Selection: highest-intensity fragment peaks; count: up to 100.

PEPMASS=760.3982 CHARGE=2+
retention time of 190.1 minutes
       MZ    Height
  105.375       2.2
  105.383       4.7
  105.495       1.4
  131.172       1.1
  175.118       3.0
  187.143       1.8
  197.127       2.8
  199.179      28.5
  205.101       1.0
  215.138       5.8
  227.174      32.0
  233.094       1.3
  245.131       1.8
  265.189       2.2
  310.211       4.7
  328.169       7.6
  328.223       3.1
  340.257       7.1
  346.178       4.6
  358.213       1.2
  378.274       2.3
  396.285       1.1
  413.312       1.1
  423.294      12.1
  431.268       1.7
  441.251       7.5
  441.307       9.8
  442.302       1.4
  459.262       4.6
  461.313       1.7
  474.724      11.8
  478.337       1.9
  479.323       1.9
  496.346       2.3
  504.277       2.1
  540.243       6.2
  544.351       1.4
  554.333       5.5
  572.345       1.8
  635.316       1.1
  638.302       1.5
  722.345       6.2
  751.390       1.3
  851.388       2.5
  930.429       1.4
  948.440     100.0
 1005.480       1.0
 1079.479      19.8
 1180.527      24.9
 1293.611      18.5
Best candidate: LILTMPESMSLER (tentative, 50%) / LILTMPESMSIER (tentative, 50%)
Neutral mass: 1518.782 Da
Marked peaks for the first candidate: 175.118 y1, 187.143 internal-LT-CO, 197.127 internal-LT-H2O, 199.179 a2, 205.101 internal-TM-CO, 215.138 internal-LT, 227.174 b2, 233.094 internal-TM, 310.211 internal-ILT-H2O, 328.169 internal-LTM-H2O, 328.223 internal-ILT, 340.257 b3, 346.178 internal-LTM, 413.312 a4, 423.294 b4-H2O, 441.307 b4, 459.262 internal-ILTM, 474.724 y8 2+, 504.277 y4, 540.243 y9 2+, 544.351 a5, 554.333 b5-H2O, 572.345 b5, 635.316 y5, 638.302 y11-H2O 2+, 722.345 y6, 751.390 precursor-H2O 2+, 851.388 y7, 930.429 y8-H2O, 948.440 y8, 1079.479 y9, 1180.527 y10, 1293.611 y11

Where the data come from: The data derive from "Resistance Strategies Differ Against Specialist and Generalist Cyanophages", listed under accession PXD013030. Conditions of this sample: organism: Synechococcus; treatment: cyanophage infection. Digestion was done with trypsin. The peptide ions were fragmented by HCD; the mass spectrometer was Q Exactive.